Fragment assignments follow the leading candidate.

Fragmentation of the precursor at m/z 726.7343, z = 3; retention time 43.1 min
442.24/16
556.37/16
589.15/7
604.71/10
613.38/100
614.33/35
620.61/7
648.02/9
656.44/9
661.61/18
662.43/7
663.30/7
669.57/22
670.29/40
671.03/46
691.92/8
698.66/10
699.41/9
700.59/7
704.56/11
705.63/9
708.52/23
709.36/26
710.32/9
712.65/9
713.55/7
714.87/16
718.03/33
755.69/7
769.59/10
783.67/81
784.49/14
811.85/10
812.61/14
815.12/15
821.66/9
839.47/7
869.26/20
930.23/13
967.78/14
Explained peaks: 442.24 y4, 556.37 y5, 613.38 y6, 614.33 y6 13C, 670.29 b13++, 709.36 y7-NH3, 710.32 y7-NH3 13C, 783.67 b15++, 811.85 b16++, 815.12 y16++, 839.47 y8, 869.26 b17++, 967.78 y19++
Best hit: IMAAYPAGHSVQLILGNPGLR
Confidence: high
Molecular formula: C98H160N28O26S
Explained intensity: 53%
Observed mass: 2177.181 Da
Specificity: one end was not made by the enzyme
Residues whose order the peaks leave open: I1-M2, A3-Y5, P6-L13, P18-R21

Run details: Sample conditions: run type: standard; material: synthetic tryptic peptide pool. MS2 spectra: CID, acquired on Orbitrap Fusion ETD. Expect fragment mass errors of up to 0.5 m/z. Source: synthetic peptides.